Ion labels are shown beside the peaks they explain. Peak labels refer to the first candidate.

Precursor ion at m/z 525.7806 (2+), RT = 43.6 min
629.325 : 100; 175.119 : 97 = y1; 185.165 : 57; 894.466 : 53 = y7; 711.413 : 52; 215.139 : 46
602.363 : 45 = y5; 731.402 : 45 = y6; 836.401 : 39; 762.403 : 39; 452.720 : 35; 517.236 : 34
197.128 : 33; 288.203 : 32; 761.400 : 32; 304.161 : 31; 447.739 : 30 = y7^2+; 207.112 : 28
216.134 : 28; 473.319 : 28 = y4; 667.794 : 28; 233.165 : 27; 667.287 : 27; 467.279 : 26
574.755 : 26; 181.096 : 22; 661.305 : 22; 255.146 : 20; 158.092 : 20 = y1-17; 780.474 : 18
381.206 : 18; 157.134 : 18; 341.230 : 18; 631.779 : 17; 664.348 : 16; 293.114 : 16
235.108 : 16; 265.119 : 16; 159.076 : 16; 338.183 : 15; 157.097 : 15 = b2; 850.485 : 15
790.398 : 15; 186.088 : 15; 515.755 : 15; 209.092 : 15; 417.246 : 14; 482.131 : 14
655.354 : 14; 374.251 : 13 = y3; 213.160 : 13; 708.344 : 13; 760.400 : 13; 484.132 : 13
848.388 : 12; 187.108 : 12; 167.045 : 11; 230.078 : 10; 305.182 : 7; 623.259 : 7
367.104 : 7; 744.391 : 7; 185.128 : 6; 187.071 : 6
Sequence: GVYEEVKAR
Conf.: 99%
Modified residues: none
Elemental formula: C46H75N13O15
Monoisotopic mass: 1049.5506 Da
Error: -3.7 ppm
Intensity explained: 22%
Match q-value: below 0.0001
From protein: Aldehyde dehydrogenase family protein (SPO0097, Q5LWQ0)
Location: 299-307
Protein's organism: Ruegeria pomeroyi
Order not fixed by the main ion series: G1-V2, K7-A8

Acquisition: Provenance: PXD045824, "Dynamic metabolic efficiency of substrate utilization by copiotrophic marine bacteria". The study covers Alteromonas macleodii and Ruegeria pomeroyi DSS-3. Experimental condition: strain: DSS-3; material: cells; medium: acetate. Proteins were subjected to digestion with trypsin. Acquisition instrument: Orbitrap Fusion.